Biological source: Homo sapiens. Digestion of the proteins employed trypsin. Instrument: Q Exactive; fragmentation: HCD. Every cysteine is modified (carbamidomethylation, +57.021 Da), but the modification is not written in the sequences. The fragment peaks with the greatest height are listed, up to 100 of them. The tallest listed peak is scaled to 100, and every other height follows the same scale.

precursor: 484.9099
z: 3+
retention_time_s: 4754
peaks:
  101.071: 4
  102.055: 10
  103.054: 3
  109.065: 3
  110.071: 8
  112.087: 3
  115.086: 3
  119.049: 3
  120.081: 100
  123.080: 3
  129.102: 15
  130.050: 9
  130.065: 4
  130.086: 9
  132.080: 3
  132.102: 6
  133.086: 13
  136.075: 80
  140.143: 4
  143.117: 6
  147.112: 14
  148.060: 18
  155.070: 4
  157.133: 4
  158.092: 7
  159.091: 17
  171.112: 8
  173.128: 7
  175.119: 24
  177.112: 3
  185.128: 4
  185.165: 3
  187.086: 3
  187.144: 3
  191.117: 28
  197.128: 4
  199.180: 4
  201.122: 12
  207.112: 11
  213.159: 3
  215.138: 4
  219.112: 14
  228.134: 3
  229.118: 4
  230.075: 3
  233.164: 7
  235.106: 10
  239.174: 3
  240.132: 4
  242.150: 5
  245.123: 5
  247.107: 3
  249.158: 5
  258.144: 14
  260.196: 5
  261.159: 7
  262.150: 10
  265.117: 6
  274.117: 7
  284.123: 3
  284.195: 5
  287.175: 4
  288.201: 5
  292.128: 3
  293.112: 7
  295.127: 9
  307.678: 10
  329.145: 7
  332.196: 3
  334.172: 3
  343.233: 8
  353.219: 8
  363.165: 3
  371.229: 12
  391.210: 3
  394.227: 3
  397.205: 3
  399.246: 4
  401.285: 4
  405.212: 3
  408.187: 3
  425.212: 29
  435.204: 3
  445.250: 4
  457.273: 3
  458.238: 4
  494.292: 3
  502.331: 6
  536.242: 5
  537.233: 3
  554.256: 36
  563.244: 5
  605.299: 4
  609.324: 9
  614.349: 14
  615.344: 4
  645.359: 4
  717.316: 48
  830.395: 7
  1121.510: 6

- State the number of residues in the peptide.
  12 residues long.

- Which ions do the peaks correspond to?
  175.119: y1, 262.150: y2, 425.212: y3, 554.256: y4, 717.316: y5, 830.395: y6, 1121.510: y9, 219.112: b2, 332.196: b3, 158.092: y1-NH3, 245.123: y2-NH3, 408.187: y3-NH3, 536.242: y4-H2O, 537.233: y4-NH3, 458.238: b5-H2O, 605.299: b6-H2O, 191.117: a2, 143.117: internal LG-CO, 171.112: internal LG, 207.112: internal SF-CO, 233.164: internal FL-CO, 235.106: internal SF, 240.132: internal LGS-H2O, 258.144: internal LGS, 261.159: internal FL, 265.117: internal YE-CO, 274.117: internal GSF-H2O, 292.128: internal GSF, 293.112: internal YE, 405.212: internal FLGS, 102.055: immonium E, 112.087: immonium R-NH3, 120.081: immonium F, 136.075: immonium Y

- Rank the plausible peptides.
  AFLGSFLYEYSR
Confidence: 0.99

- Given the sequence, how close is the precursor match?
  The calculated value is m/z 484.9101, and the resulting error is -0.4 ppm.

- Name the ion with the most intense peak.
  That peak, m/z 120.081, is immonium F: the immonium ion of phenylalanine.

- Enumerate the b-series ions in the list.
  b2 and b3.

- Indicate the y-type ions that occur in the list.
  y1, y2, y3, y4, y5, y6 and y9.